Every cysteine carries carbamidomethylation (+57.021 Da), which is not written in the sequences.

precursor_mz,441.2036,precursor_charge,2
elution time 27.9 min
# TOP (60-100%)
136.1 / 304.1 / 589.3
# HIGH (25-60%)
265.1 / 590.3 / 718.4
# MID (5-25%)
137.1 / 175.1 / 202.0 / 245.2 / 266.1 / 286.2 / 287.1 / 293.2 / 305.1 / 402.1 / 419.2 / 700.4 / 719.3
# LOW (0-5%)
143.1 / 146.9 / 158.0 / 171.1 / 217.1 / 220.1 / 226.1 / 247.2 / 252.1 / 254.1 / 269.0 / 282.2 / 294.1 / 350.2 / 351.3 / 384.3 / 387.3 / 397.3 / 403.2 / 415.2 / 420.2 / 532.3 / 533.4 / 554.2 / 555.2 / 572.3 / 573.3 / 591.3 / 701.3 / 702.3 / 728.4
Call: YEDDLAR (confidence 0.45) / SEDFVER (confidence 0.10)
More than one peptide fits the precursor and some of the fragments.
Observed mass: 880.393 Da
Assigned peaks, assuming the first:
* 175.1 = y1
* 265.1 = a2
* 293.2 = b2
* 572.3 = y5-NH3
* 573.3 = y5-NH3 13C
* 589.3 = y5
* 590.3 = y5 13C
* 700.4 = y6-H2O
* 718.4 = y6
* 719.3 = y6 13C

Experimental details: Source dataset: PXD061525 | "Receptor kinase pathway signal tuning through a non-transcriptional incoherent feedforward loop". The specimen is from Arabidopsis thaliana. The study asks how CLE45 peptide signalling through the receptor kinase BAM3 regulates its downstream effector MAKR5 in Arabidopsis vascular development. MAKR5-GFP was immunoprecipitated from wild-type or bam3-2 backgrounds after mock or CLE45 treatment in three experiments (roots, seedlings, VISUAL-assay cotyledons). Interactors and MAKR5 phosphorylation were analysed by LC-MS/MS. Anti-GFP immunoprecipitation of MAKR5-GFP, SDS-PAGE, in-gel trypsin digestion (5 lane slices for shotgun, or MAKR5 band for phospho analysis); nano-LC C18 on an Orbitrap Fusion, DDA top speed, HCD, ion-trap MS2. Sample conditions: treatment: CLE45 peptide; material: roots; dose: 20 nM; time: 3 h treatment; extract: anti-GFP immunoprecipitate, gel lane 15-250 kDa. The proteins had been digested by trypsin. Data were collected on Orbitrap Fusion. The fragment scans are low resolution (about ±0.5 m/z).